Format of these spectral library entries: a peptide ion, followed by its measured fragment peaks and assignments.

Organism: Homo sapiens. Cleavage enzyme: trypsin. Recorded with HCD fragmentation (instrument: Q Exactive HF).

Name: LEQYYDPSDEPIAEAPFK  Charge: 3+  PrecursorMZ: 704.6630
```
120.081;79 "imm(F)",
129.102;27 "y1-H2O+",
133.061;16,
136.075;71 "imm(Y)",
143.118;27,
147.113;29 "y1+",
159.076;14,
159.091;13,
175.119;25,
183.149;21,
185.091;17,
186.124;29,
187.144;16,
201.123;13,
204.134;18,
205.097;15,
215.139;22 "a2+",
217.082;15,
225.122;13 "b2-H2O+",
234.108;15,
243.134;26 "b2+",
244.092;13,
258.107;18,
272.160;30,
277.118;14,
284.087;14,
301.113;27,
319.160;13,
320.164;17,
371.192;31 "b3+",
386.246;16,
391.232;44 "y3+",
437.249;14,
454.216;18,
462.270;25 "y4+",
468.210;30,
534.256;15 "b4+",
546.331;19,
574.785;17,
588.782;54,
597.787;16,
598.778;15,
618.297;52,
632.298;38,
632.792;21,
641.302;60,
648.309;14,
662.350;30 "y6+",
682.823;30,
687.273;33,
687.811;22,
688.254;15,
696.326;25,
696.817;100,
750.379;29,
775.432;17 "y7+",
778.377;15,
853.433;17,
872.481;55 "y8+",
919.443;13,
1037.499;14,
1068.479;20,
1148.564;16,
1295.623;30
```
ID confidence: high, 99%

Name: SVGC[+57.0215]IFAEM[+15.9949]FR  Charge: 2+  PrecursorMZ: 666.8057
```
120.081;23 "imm(F)",
129.102;37,
130.086;9,
133.043;10 "imm(C(cam))",
136.076;20,
141.102;66,
147.113;24,
149.045;15,
159.091;9,
159.113;69 "a2+",
169.097;83 "b2-H2O+",
173.092;9,
173.128;28,
175.118;15 "y1+",
187.107;32 "b2+",
201.123;14,
215.102;13,
218.058;21,
221.084;12,
225.042;13,
226.118;13 "b3-H2O+",
233.128;10,
239.094;11,
240.134;9,
246.126;11,
252.133;43,
253.128;9,
260.139;10,
270.144;66,
285.009;11,
294.180;13,
297.100;9,
315.112;12,
323.207;11,
341.017;27,
341.218;13,
351.202;13,
355.069;23,
359.027;72,
404.159;9 "b4+",
429.087;13,
439.704;21,
462.180;10,
482.257;9,
582.315;12,
582.818;14,
605.303;11 "y5-CH4SO+",
608.285;100,
618.333;10,
669.302;18 "y5+",
736.378;21,
752.372;37 "y6-CH4SO+",
814.402;35,
816.369;38 "y6+",
865.458;19 "y7-CH4SO+",
878.404;35,
906.486;11,
929.454;13 "y7+",
963.505;67,
1062.571;17,
1082.508;32 "y9-CH4SO+",
1147.509;11,
1163.622;18,
1234.653;10
```
ID confidence: high, 99%

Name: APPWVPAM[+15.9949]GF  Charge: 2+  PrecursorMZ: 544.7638
```
120.081;57 "imm(F)",
129.102;10,
131.070;11,
133.086;100,
136.076;10,
141.102;39 "a2+",
147.065;7,
147.101;8,
147.113;8,
159.091;12 "imm(W)",
166.086;25 "y1+",
169.097;35 "b2+",
177.102;14,
177.112;21,
187.144;10,
199.169;18,
199.180;21,
205.064;10,
219.079;8,
223.107;21 "y2+",
233.164;12,
267.090;22,
283.062;21,
284.138;13,
285.078;20,
285.100;19,
299.059;8,
299.080;45,
301.073;18,
301.094;7,
303.106;7,
306.144;9 "y3-CH4SO+",
310.078;7,
311.094;8,
315.052;95,
315.113;7,
316.132;17 "int(PAM[+15.9949])",
317.089;24,
327.070;7,
327.089;13,
327.110;57,
328.151;7,
329.089;22,
329.164;7,
333.064;8,
343.083;15,
347.228;7,
370.141;15 "y3+",
383.208;9 "int(PWV)",
439.154;13,
452.228;9 "b4+",
452.265;8,
460.315;7,
474.233;22 "y5-CH4SO+",
480.259;22 "int(PPWV)",
509.196;52,
523.303;7 "a5+",
527.211;11,
538.232;32 "y5+",
551.296;24 "b5+",
648.346;8 "b6+",
719.386;10 "b7+",
861.482;9,
862.473;7
```
ID confidence: high, 99%